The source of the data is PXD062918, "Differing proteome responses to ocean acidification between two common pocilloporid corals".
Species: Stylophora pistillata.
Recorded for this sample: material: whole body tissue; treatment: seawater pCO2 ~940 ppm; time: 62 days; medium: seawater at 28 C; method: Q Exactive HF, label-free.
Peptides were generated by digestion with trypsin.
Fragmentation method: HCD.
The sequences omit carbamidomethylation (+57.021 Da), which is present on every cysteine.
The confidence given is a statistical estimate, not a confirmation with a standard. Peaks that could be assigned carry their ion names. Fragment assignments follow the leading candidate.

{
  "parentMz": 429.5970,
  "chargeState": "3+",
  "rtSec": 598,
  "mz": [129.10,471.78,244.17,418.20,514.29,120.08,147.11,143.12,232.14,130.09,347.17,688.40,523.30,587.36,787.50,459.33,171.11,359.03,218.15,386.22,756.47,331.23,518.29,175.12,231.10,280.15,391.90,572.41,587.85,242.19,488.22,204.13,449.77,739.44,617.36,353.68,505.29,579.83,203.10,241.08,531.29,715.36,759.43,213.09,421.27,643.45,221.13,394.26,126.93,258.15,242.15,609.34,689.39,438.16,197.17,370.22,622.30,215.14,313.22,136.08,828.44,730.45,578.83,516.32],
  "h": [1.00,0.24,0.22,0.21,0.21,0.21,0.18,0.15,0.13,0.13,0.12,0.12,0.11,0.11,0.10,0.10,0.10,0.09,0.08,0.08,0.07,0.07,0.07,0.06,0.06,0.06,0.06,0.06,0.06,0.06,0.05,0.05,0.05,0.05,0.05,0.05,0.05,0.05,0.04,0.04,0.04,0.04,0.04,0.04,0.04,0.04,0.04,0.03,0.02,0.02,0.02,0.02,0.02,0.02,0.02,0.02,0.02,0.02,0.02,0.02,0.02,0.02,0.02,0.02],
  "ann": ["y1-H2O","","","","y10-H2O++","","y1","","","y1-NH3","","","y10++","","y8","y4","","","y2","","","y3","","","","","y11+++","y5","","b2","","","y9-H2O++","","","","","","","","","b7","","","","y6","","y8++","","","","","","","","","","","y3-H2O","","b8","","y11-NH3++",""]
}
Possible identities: {"LKEEGSAIKLAK": "90%"}
Modified residues: none | Monoisotopic mass: 1285.7606 Da | Error: +6.7 ppm | Cleavages seen: 9 of 11 | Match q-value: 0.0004 | Protein: Protein disulfide-isomerase (pdi-2, A0A2B4RVE6) | Species: Stylophora pistillata | Precursor neutral mass: 1285.769 Da | Residues the ladder does not order: G5-S6